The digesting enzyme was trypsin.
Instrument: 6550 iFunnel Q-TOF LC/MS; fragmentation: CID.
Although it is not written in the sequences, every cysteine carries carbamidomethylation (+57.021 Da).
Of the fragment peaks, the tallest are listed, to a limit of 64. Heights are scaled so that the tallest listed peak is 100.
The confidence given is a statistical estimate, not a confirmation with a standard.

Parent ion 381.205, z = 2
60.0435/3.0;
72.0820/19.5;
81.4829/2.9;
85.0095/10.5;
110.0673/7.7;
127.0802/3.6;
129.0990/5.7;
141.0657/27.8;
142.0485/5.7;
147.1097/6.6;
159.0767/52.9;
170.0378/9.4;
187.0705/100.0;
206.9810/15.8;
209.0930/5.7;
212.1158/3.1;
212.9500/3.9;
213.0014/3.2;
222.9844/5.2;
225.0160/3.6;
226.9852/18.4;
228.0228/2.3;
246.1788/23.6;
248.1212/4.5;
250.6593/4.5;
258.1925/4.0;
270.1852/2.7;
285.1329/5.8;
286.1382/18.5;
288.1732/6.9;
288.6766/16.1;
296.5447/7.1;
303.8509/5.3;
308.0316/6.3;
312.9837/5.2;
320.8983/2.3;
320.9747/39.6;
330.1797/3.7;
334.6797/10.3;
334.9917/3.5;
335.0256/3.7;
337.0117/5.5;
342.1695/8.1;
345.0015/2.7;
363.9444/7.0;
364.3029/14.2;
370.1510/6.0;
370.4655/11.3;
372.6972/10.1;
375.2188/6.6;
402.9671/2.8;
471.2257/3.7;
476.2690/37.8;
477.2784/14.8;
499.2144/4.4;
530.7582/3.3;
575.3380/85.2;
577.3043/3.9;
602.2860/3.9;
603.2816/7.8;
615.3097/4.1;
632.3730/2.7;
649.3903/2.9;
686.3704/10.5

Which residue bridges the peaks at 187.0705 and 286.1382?
For a gap of 99.0677, the match is valine (V), with residue mass 99.0684.

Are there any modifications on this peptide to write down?
No, none.

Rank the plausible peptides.
GEVTEVK (95%)

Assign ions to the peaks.
72.0820 -> immonium V; 159.0767 -> a2; 187.0705 -> b2; 246.1788 -> y2; 286.1382 -> b3; 288.1732 -> y5²⁺; 372.6972 -> precursor-NH3²⁺; 375.2188 -> y3; 476.2690 -> y4; 575.3380 -> y5; 686.3704 -> y6-H2O

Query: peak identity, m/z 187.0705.
That's b2 at m/z 187.0705, in other words the first 2 residues (GE), charge 1+.

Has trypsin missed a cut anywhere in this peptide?
No missed sites.